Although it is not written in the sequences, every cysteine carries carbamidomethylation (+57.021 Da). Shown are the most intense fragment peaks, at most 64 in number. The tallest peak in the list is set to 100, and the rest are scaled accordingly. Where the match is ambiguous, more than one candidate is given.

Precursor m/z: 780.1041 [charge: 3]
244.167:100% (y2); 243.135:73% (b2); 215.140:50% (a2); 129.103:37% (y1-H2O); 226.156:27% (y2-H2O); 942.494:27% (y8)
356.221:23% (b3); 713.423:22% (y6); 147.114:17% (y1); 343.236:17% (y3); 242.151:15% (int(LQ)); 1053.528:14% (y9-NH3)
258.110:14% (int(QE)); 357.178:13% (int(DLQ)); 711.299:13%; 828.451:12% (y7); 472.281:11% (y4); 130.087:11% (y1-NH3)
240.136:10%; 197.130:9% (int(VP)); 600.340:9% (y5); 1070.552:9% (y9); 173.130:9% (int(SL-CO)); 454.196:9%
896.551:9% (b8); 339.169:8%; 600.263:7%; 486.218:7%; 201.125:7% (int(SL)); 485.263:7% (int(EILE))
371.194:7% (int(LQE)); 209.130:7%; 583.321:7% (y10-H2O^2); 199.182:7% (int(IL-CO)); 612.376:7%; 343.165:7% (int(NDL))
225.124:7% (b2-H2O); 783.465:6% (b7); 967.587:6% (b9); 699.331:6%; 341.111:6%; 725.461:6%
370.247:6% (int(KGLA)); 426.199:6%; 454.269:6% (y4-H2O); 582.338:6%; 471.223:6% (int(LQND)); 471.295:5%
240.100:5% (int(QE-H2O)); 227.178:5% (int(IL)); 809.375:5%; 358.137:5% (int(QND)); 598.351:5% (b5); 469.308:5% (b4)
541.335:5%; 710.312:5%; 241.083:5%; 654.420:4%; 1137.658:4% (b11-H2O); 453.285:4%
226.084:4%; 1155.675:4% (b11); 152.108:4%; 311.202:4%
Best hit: LEILEKGLATSLQNDLQEVPK
P(correct): 0.99
Molecular formula: C103H176N26O35 | Error: +4.8 ppm | Intensity explained: 82% | Cleavages seen: 17 of 20 | Source protein: Spartin (SPART, Q8N0X7) | Protein positions: 92-112 | Precursor neutral mass: 2337.290 Da | Residues whose order the peaks leave open: L1-E2, K6-G7, T10-S11

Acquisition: The sample is from Homo sapiens. Peptides were produced with trypsin as the protease. Frag. method: HCD.